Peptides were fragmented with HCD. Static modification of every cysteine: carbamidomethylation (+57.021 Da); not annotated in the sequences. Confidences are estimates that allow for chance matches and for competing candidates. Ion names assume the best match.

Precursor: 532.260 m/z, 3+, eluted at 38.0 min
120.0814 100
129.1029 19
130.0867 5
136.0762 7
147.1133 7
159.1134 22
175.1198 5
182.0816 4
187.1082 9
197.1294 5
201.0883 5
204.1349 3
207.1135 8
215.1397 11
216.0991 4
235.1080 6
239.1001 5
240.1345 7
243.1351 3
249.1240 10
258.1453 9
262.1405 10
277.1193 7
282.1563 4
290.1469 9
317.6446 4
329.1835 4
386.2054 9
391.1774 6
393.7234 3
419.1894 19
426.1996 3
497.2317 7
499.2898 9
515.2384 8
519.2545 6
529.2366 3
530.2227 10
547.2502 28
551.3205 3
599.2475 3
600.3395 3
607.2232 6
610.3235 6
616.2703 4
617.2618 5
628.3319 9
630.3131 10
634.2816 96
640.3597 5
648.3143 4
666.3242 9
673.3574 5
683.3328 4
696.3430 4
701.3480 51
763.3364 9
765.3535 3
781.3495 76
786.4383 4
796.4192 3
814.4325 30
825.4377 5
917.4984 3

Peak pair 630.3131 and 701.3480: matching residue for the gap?
Measured gap 71.0349 versus residue mass 71.0371: a match to alanine (A).

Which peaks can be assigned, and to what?
immonium F: 120.08
a(2): 159.11
b(2): 187.11
internal FS-28: 207.11
internal SQ: 216.10
internal FS: 235.11
b(5)^2+: 258.15
y(2): 290.15
y(5)^2+: 317.64
internal EKA: 329.18
internal KADA: 386.21
y(6)^2+: 391.18
y(3): 419.19
y(4)-18: 529.24
y(4)-17: 530.22
y(4): 547.25
y(5)-18: 616.27
b(6): 630.31
y(5): 634.28
a(7): 673.36
b(7)-18: 683.33
b(7): 701.35
y(6)-18: 763.34
y(6): 781.35
a(8): 786.44
b(8)-18: 796.42
b(8): 814.43

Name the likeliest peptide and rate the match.
* SVEKADAIFSQERD - high, 90%

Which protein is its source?
Aryl hydrocarbon receptor nuclear translocator 2 (ARNT2, Q9HBZ2), residues 479 to 492.

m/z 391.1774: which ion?
The ion y(6)^2+ gives the peak at m/z 391.1774; it corresponds to the last 6 residues (FSQERD), charge 2+.

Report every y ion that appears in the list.
y2, y3, y4, y5 and y6.